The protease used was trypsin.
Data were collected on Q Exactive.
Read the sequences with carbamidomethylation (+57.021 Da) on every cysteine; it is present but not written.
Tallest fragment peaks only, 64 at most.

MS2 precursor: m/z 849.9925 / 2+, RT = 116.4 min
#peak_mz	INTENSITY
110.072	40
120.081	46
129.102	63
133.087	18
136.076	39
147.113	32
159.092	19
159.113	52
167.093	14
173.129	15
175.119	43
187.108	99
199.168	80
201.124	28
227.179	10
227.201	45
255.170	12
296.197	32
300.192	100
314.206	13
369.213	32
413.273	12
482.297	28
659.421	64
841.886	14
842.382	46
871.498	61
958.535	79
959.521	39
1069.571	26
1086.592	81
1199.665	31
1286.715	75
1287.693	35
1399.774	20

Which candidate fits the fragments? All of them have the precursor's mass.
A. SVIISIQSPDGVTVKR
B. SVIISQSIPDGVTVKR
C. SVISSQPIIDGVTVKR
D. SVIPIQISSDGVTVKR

A, which is SVIISIQSPDGVTVKR.

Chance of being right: 0.99
Fragment assignments:
159.11,a2
173.13,int. IS-CO
175.12,y1
187.11,b2
201.12,int. IS
296.20,int. IIS-H2O
300.19,b3
314.21,int. IIS
413.27,b4
482.30,b5-H2O
659.42,y6
871.50,y8
958.54,y9
1069.57,y10-NH3
1086.59,y10
1199.67,y11
1286.72,y12
1399.77,y13